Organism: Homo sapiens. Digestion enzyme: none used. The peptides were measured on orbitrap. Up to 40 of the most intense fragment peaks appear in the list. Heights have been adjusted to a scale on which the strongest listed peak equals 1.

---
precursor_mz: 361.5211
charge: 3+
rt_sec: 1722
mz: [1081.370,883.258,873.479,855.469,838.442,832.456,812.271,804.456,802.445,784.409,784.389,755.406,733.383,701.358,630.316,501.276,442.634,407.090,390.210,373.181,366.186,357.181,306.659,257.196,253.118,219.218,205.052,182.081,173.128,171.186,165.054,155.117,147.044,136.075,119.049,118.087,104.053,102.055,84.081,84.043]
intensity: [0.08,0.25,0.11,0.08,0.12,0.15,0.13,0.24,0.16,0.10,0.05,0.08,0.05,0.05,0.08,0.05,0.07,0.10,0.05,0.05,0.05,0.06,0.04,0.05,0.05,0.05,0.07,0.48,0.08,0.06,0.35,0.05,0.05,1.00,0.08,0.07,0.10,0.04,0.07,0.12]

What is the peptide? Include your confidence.
RSEKETVAY (confidence 99%)

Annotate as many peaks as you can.
immonium E-H2O (84.043), immonium K-NH3 (84.081), immonium E (102.055), immonium Y (136.075), y1 (182.081), y2 (253.118), b5-H2O++ (306.659), b6-H2O++ (357.181), b6++ (366.186), b3 (373.181), b4 (501.276), b5 (630.316)

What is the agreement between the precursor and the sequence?
That is an error of +1.0 ppm, since the calculated m/z is 361.5207.